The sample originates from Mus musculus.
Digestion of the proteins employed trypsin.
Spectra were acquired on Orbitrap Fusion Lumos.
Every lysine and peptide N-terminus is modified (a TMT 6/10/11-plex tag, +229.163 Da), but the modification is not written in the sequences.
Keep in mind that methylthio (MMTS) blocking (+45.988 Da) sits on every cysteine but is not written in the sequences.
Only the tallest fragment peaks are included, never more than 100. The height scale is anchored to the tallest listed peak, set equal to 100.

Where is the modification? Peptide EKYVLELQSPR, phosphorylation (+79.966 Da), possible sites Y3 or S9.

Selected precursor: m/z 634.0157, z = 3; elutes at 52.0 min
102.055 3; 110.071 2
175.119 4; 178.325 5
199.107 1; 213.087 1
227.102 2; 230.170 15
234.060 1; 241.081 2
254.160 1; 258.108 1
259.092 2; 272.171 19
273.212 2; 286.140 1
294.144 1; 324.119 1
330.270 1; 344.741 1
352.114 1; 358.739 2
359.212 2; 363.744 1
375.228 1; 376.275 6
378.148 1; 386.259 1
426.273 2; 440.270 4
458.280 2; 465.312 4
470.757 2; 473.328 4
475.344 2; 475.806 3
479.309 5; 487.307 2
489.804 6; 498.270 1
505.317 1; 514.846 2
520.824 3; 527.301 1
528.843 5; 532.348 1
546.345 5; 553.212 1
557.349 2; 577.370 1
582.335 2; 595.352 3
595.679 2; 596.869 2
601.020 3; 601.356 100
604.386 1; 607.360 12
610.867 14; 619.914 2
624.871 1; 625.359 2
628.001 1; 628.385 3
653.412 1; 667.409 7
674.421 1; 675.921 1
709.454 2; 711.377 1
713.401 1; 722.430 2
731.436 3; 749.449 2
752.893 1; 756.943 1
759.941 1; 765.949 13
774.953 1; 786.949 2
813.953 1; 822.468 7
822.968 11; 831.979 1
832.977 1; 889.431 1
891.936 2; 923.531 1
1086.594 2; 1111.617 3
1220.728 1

The ion evidence from b4^2 at 489.804, b6^2 at 610.867 and b7^2 at 667.409 matches a modified S9 and not a modification on Y3. S9 is the site: EKYVLELQS[Phospho]PR.

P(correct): 99%
Ion assignments:
* 102.055 = imm. E
* 175.119 = y1
* 230.170 = whole tag
* 254.160 = y2-18
* 272.171 = y2
* 358.739 = b2^2
* 359.212 = b1
* 440.270 = b3^2
* 489.804 = b4^2
* 546.345 = b5^2
* 582.335 = y5-98
* 601.356 = p-98^3
* 610.867 = b6^2
* 667.409 = b7^2
* 711.377 = y6-98
* 722.430 = b8-18^2
* 731.436 = b8^2
* 765.949 = b9-98^2
* 923.531 = y8-98
* 1086.594 = y9-98
* 1220.728 = b6